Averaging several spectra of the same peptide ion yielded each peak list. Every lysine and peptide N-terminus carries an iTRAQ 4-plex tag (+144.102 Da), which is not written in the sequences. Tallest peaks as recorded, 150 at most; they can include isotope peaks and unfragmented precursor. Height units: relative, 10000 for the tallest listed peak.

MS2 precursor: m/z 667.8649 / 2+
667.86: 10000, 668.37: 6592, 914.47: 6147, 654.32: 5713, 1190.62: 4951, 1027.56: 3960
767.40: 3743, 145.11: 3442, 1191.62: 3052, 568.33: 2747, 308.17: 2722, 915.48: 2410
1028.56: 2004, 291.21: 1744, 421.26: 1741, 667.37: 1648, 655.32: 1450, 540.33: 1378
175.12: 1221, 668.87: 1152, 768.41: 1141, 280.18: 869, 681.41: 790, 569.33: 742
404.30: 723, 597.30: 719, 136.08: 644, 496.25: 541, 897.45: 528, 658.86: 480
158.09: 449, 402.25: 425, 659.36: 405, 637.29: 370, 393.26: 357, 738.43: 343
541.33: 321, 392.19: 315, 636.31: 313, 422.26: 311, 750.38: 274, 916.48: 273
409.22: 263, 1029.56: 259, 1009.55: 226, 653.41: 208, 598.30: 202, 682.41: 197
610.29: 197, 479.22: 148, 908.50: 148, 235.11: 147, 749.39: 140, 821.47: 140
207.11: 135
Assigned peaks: 175.12 -> y1; 409.22 -> y3; 496.25 -> y4; 597.30 -> y5; 654.32 -> y6; 767.40 -> y7; 914.47 -> y8; 1027.56 -> y9; 308.17 -> b1; 421.26 -> b2; 568.33 -> b3; 681.41 -> b4; 738.43 -> b5; 158.09 -> y1-NH3; 392.19 -> y3-NH3; 479.22 -> y4-NH3; 636.31 -> y6-H2O; 637.29 -> y6-NH3; 749.39 -> y7-H2O; 750.38 -> y7-NH3; 897.45 -> y8-NH3; 1009.55 -> y9-H2O; 821.47 -> b6-H2O; 908.50 -> b7-H2O; 280.18 -> a1; 393.26 -> a2; 540.33 -> a3; 653.41 -> a4; 658.86 -> precursor-H2O++; 667.86 -> precursor++; 207.11 -> int SF-CO; 235.11 -> int SF; 136.08 -> imm. Y; 145.11 -> cleaved tag; 422.26 -> b2 isotope; 541.33 -> a3 isotope; 569.33 -> b3 isotope; 598.30 -> y5 isotope; 655.32 -> y6 isotope; 659.36 -> precursor-H2O++ isotope; 668.37 -> precursor++ isotope; 668.87 -> precursor++ 2nd isotope; 682.41 -> b4 isotope; 768.41 -> y7 isotope; 915.48 -> y8 isotope; 916.48 -> y8 2nd isotope; 1028.56 -> y9 isotope; 1029.56 -> y9 2nd isotope
Candidate: YIFLGTSFSR
Confidence: 0.99
Elemental formula: C61[13C]3H95N14[15N]O16; Cleavages seen: 8 of 9; Order taken from the database: F8-S9

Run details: Sample origin: Plasmodium falciparum. Fragmentation = HCD.